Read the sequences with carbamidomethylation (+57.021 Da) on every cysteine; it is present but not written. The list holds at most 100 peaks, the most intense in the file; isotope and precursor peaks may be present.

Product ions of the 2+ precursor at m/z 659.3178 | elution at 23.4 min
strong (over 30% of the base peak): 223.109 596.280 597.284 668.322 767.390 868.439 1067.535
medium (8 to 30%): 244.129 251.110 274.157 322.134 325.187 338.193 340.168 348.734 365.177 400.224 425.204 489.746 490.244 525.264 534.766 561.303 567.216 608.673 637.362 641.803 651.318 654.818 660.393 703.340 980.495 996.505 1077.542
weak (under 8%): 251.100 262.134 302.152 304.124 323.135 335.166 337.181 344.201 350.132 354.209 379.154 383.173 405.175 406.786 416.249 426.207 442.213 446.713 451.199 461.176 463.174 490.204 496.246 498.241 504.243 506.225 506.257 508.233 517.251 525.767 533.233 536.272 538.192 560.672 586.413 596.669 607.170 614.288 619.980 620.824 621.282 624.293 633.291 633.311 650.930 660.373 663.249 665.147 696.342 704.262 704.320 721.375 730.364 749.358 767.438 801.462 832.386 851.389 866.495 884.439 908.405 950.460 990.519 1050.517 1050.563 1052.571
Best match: SYAQTVATAYDK
Reliability: 0.99
Competing matches: -
PTMs: none
Chemical formula: C58H88N14O21
Theoretical neutral mass: 1316.6248 Da
Intensity explained: 47%
Backbone bonds with an ion: 8 of 11
Protein's organism: Caulobacter vibrioides
Identified fragments:
| m/z | ion |
|---|---|
| 262.134 | y2+ |
| 425.204 | y3+ |
| 496.246 | y4+ |
| 668.322 | y6+ |
| 767.390 | y7+ |
| 868.439 | y8+ |
| 996.505 | y9+ |
| 1067.535 | y10+ |
| 251.100 | b2+ |
| 322.134 | b3+ |
| 244.129 | y2-H2O+ |
| 489.746 | y9-H2O++ |
| 1050.517 | y10-NH3+ |
| 525.264 | y10-H2O++ |
| 304.124 | b3-H2O+ |
| 533.233 | b5-H2O+ |
| 633.291 | b6-NH3+ |
| 703.340 | b7-H2O+ |
| 704.320 | b7-NH3+ |
| 223.109 | a2+ |
| 350.132 | internal-AYD |
| 323.135 | b3+ isotope |
| 426.207 | y3+ isotope |
| 490.244 | y9-H2O++ isotope |
| 525.767 | y10-H2O++ isotope |

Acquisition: Organism of origin: Caulobacter vibrioides NA1000. Recorded for this sample: strain: NA1000; medium: PYE. The protein sample was treated with trypsin for digestion. The data come from timsTOF Pro.